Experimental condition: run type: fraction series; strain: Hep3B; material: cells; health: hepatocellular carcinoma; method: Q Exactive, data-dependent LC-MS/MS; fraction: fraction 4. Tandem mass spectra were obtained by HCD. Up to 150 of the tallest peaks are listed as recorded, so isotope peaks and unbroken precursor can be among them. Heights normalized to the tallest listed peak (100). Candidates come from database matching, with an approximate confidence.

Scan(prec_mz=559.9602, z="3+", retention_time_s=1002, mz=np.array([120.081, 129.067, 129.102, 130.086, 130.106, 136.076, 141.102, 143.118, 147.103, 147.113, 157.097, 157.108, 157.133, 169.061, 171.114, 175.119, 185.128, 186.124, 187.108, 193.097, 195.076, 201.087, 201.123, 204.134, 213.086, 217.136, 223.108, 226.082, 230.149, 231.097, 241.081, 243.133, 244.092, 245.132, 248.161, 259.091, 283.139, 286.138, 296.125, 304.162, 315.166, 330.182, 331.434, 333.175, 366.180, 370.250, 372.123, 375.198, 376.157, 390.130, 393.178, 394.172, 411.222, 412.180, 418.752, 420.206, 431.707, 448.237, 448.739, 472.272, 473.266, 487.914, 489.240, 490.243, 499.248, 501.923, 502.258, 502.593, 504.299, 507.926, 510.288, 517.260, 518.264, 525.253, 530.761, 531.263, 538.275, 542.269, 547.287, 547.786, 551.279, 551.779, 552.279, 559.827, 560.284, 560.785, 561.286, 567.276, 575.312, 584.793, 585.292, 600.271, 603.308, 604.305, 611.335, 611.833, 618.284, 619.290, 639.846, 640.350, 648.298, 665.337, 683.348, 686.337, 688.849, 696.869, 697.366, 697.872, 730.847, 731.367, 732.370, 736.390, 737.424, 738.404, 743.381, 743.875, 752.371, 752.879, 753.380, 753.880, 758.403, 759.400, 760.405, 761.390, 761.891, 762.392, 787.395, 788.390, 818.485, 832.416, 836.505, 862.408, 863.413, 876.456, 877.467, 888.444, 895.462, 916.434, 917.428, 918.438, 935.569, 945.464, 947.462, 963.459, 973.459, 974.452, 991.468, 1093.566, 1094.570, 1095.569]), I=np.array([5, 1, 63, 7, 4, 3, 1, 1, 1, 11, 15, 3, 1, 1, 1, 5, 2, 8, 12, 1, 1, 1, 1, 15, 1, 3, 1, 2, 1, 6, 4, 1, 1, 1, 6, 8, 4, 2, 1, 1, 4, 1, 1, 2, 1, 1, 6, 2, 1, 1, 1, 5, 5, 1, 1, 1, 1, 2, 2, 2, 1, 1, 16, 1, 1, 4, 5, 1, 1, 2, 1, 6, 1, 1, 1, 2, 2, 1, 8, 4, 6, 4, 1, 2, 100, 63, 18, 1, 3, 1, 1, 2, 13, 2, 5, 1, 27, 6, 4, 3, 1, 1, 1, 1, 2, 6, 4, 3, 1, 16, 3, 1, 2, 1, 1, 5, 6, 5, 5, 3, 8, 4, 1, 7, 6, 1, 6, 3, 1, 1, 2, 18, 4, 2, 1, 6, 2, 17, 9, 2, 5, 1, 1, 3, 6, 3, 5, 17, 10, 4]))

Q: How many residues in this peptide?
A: The peptide is 15 residues long.

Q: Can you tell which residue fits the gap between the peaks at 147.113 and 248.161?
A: The separation is 101.048, consistent with threonine (T) at residue mass 101.048.

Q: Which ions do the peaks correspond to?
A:
a2	129.102
y9	1093.566
b2	157.097
y1	147.113
y9 M+1	1094.570
y9++	547.287
y6	758.403
y13++	761.390
y1-NH3	130.086
y2	248.161
y13++ M+1	761.891
y12++	696.869
y13-H2O++	752.371
y13-H2O++ M+2	753.380
y13-H2O++ M+1	752.879
F immonium	120.081
y5	611.335
y3	411.222
y9 M+2	1095.569
y9++ M+1	547.786
y11++	639.846
y12++ M+1	697.366
a2 M+1	130.106
y6 M+1	759.400
Y immonium	136.076
y12++ M+2	697.872
y13-H2O++ M+3	753.880
y11++ M+1	640.350
b3	286.138
y13+++	507.926
y9-H2O++	538.275
y7	895.462
y7++	448.237
y7++ M+1	448.739
y13++ M+2	762.392
int. PTHFTV	683.348
b11++	584.793
y6 M+2	760.405
b11++ M+1	585.292
y4	510.288
y2-H2O	230.149
b10-H2O++	525.253

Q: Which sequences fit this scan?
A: GVENGKPTHFTVYTK
ID confidence: very strong
Other contenders: none